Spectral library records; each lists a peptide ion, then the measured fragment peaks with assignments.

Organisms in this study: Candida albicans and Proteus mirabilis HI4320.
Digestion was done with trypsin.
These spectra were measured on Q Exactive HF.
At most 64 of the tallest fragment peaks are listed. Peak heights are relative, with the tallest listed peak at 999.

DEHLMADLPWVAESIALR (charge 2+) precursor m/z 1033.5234
382.136; 999 <b3+>
1141.637; 470 <y10+>
495.219; 420 <b4+>
364.125; 215 <b3-H2O+>
1254.720; 196 <y11+>
1571.832; 186 <y14+>
812.321; 166 <b7+>
251.150; 142 <internal-HL>
1440.787; 138 <y13+>
175.119; 137 <y1+>
1369.746; 117 <y12+>
559.359; 115 <y5+>
467.225; 100 <a4+>
626.261; 100 <b5+>
267.109; 91 <internal-EH>
120.081; 70
223.155; 69 <internal-HL-CO>
380.192; 65 <internal-EHL>
759.436; 64 <y7+>
1685.907; 64 <y15+ isotope>
249.098; 57 <internal-EH-H2O>
129.102; 57
284.140; 53 <internal-PW>
197.129; 50
403.160; 50
136.075; 48
1684.906; 47 <y15+>
302.788; 47
697.306; 46
925.407; 46 <b8+>
383.197; 42
408.185; 42
688.395; 41 <y6+>
858.499; 41 <y8+>
201.122; 37 <internal-SI>
346.112; 37
364.175; 36
598.261; 36 <a5+>
215.139; 32
477.208; 32 <b4-H2O+>
568.256; 31
1044.583; 31 <y9+>
1141.363; 31
478.197; 30
213.159; 30
231.097; 30
159.092; 30 <immonium W>
1219.626; 30
156.077; 30
225.124; 30
130.086; 30
765.406; 29
260.196; 29
178.134; 29
583.287; 28 <internal-PWVAE>
2035.506; 27
606.273; 27
711.369; 27
438.394; 26
185.128; 26 <internal-IA>
735.315; 26
527.261; 26
848.397; 26
244.129; 25
Certainty: 99%

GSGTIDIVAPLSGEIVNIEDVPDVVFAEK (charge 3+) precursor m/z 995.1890
904.477; 999 <y8+>
494.260; 837 <y4+>
312.155; 635 <internal-DVP>
484.241; 507 <internal-PLSGE>
213.087; 422 <internal-PD>
411.224; 400 <internal-VPDV>
593.334; 338 <y5+>
597.322; 337 <internal-PLSGEI>
1247.618; 337 <y11+>
347.192; 294 <y3+>
200.139; 249 <internal-NI-CO>
513.226; 242 <b6-H2O+>
285.120; 218 <b4-H2O+>
215.139; 216 <internal-TI>
692.395; 215 <y6+>
555.278; 201
725.384; 197 <b8-H2O+>
696.393; 196
1003.544; 192 <y9+>
187.144; 185 <internal-TI-CO>
387.186; 178 <internal-GTID>
1118.572; 178 <y10+>
298.176; 177 <internal-PLS>
810.431; 174
147.113; 174 <y1+>
258.145; 172 <y2-H2O+>
398.203; 171 <b5-H2O+>
183.149; 169 <internal-PL-CO>
456.242; 167 <internal-EIVN>
626.319; 164 <b7-H2O+>
814.430; 163 <b9+>
274.104; 162 <internal-SGE>
486.252; 161
383.229; 161
120.081; 156 <immonium F>
228.134; 151 <internal-NI>
214.119; 146 <internal-VN>
284.161; 144
629.334; 142
668.361; 140
743.390; 140 <b8+>
558.290; 133 <internal-PDVVF>
129.103; 132 <y1-H2O+>
630.316; 132
1297.651; 131 <b14+>
243.135; 130 <internal-EI>
197.129; 130 <internal-VP>
325.186; 128
767.424; 127
211.145; 125 <internal-PL>
229.117; 120 <internal-ID>
303.129; 117 <b4+>
358.160; 117 <internal-IED>
981.508; 114
495.273; 114
612.297; 109
796.417; 106 <b9-H2O+>
327.204; 104 <internal-IVN>
569.326; 103
1474.727; 102 <y13+>
201.123; 101 <internal-LS>
276.157; 101 <y2+>
280.165; 100 <internal-PLS-H2O>
923.521; 100
Certainty: 98%

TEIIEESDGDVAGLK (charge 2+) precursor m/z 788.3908
231.098; 999 <b2+>
203.103; 405 <a2+>
344.182; 278 <b3+>
120.081; 265
388.256; 208 <y4+>
199.181; 176 <internal-II-CO>
487.325; 112 <y5+>
129.102; 112 <y1-H2O+>
1119.513; 102 <y11+>
147.113; 102 <y1+>
317.218; 101 <y3+>
990.472; 100 <y10+>
659.366; 87 <y7+>
861.425; 85 <y9+>
136.062; 81
140.071; 71
243.135; 69 <internal-EI>
159.091; 59
218.655; 56
130.086; 56 <y1-NH3+>
185.092; 56
175.119; 51
231.124; 51
1233.567; 47
136.076; 47
1232.607; 47 <y12+>
227.175; 44 <internal-II>
152.057; 40
168.065; 38
972.486; 36
1347.705; 35
375.116; 34 <internal-SDGD>
486.147; 34
197.128; 33
317.667; 32
205.097; 30
123.487; 27
Certainty: 99%